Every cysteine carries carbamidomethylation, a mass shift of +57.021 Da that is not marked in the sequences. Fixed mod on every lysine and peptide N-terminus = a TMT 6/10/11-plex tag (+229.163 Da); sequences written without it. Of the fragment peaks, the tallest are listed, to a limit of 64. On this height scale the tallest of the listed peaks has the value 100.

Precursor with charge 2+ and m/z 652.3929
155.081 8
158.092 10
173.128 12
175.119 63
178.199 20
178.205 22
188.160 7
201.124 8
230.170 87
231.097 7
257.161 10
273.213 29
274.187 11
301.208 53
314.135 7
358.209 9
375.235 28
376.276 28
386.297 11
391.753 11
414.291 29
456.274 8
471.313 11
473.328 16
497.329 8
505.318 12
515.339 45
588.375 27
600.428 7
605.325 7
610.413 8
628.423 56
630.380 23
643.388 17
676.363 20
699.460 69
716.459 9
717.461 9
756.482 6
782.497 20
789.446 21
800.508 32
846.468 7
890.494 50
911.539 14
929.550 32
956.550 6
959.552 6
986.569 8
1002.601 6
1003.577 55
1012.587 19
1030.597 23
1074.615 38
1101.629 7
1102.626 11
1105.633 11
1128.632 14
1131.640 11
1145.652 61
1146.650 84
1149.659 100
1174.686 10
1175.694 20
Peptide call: ALTLATETVR
Assignment confidence: 99%
Modifications: only the fixed ones | Cleavages seen: 9 of 9 | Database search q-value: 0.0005 | From protein: T-complex protein 1 subunit delta (Cct4, P80315) | Location: 518-527 | Organism: Mus musculus | Termini: one end was not made by the enzyme | Order not shown by the fragments: none
Annotation: y1-NH3 (158.09) | TV-CO internal (173.13) | y1 (175.12) | TV internal (201.12) | cleaved tag (230.17) | TE internal (231.10) | y2-NH3 (257.16) | a1 (273.21) | y2 (274.19) | b1 (301.21) | y3-NH3 (358.21) | y3 (375.24) | a2 (386.30) | b2 (414.29) | b3-H2O (497.33) | b3 (515.34) | a4 (600.43) | y5 (605.33) | b4-H2O (610.41) | b4 (628.42) | prec-H2O^2+ (643.39) | y6 (676.36) | b5 (699.46) | b6-H2O (782.50) | y7 (789.45) | b6 (800.51) | y8 (890.49) | b7-H2O (911.54) | b7 (929.55) | a8 (1002.60) | y9 (1003.58) | b8-H2O (1012.59) | b8 (1030.60)

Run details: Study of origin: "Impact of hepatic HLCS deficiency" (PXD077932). The biological material was derived from Mus musculus. Recorded for this sample: run type: fraction series; material: liver; genotype: Hlcs floxed; time: 24 h fasted; tmt mix: eGFP-injected control and iCre-injected Hlcs liver knockout; fraction: 4. Proteolysis was carried out with trypsin. These are HCD spectra acquired on Orbitrap Fusion Lumos.